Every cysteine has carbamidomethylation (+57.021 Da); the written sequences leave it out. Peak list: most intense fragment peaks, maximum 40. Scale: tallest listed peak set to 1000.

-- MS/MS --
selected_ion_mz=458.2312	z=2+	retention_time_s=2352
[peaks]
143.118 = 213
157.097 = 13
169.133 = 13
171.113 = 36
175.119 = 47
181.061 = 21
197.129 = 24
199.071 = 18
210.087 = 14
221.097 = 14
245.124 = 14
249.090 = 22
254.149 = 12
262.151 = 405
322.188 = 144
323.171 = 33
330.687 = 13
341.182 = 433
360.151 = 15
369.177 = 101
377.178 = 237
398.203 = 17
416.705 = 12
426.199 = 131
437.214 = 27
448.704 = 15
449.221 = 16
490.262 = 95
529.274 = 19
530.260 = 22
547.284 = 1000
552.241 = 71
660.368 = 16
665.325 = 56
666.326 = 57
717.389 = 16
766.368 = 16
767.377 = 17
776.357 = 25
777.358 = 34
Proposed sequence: (-17.03)-QSGIGLDSR
Match confidence: 99%
Molecular formula: C37H62N12O15 | Error: +2.3 ppm | Backbone bonds with an ion: 7 of 8 | Protein match: Apoptosis-inducing factor 3 (AIFM3, Q96NN9) | Protein positions: 438-446 | Taxon: Homo sapiens | Residues whose order the peaks leave open: Q1-S2
Peak identities:
y5 547.284
a4 341.182
y2 262.151
y3 377.178
int GI-CO 143.118
b5 426.199
b4 369.177
y4 490.262
y1 175.119
int GI 171.113
y5-NH3 530.260
b2-H2O 181.061
y5-H2O 529.274
b2 199.071
a5 398.203
parent-H2O²⁺ 449.221
y6 660.368
y7 717.389
y3-NH3 360.151
y2-NH3 245.124
y6²⁺ 330.687

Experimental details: This one is from Homo sapiens. Digested with trypsin. Fragmentation: HCD.